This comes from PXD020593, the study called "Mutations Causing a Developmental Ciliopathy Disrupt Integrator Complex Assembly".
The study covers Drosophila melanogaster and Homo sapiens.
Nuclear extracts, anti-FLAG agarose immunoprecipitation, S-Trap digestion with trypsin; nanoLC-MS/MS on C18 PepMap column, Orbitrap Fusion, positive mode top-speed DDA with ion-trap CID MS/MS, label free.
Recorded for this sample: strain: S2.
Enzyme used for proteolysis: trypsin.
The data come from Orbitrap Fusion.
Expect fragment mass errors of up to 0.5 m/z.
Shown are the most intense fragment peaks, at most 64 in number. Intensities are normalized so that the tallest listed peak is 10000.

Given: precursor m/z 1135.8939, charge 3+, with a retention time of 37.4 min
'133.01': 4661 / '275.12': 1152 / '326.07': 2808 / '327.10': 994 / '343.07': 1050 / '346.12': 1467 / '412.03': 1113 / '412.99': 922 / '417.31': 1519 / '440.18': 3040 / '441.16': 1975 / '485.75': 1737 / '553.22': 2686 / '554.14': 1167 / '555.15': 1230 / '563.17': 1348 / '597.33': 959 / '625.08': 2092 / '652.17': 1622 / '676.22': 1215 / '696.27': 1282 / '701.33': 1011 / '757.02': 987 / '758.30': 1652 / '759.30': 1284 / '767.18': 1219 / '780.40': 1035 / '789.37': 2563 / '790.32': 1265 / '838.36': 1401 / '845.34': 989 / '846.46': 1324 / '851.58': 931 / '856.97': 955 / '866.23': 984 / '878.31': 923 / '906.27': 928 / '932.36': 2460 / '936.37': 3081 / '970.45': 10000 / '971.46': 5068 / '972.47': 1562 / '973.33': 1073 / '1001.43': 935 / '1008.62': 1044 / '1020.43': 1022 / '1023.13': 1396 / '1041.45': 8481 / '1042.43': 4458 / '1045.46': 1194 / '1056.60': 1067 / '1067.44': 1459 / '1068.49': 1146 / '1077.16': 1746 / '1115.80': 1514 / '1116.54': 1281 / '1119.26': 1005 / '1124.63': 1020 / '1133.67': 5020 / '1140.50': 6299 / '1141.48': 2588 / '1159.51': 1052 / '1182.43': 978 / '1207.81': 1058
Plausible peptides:
* NRYELLFMDDDVSDPLDNLVAPTAAAAAAAAGK (firm, 99%)
Chemical formula: C148H233N39O51S; Precursor error: +1.2 ppm; Share of listed intensity explained: 52%; Bonds covered: 14 of 32; From protein: LD07162p (vig, Q9V426); Position in protein: 7-39
Peak assignments:
  275.12 y3
  346.12 y4
  417.31 y5
  701.33 y9
  970.45 y12
  485.75 y12++
  1041.45 y13
  1140.50 y14
  563.17 b4
  676.22 b5
  789.37 b6
  936.37 b7
  1067.44 b8
  1182.43 b9
  1077.16 b18++
  1133.67 b19++
  1124.63 b19-H2O++
  790.32 b6 13C
  971.46 y12 13C
  1042.43 y13 13C
  1068.49 b8 13C
  1141.48 y14 13C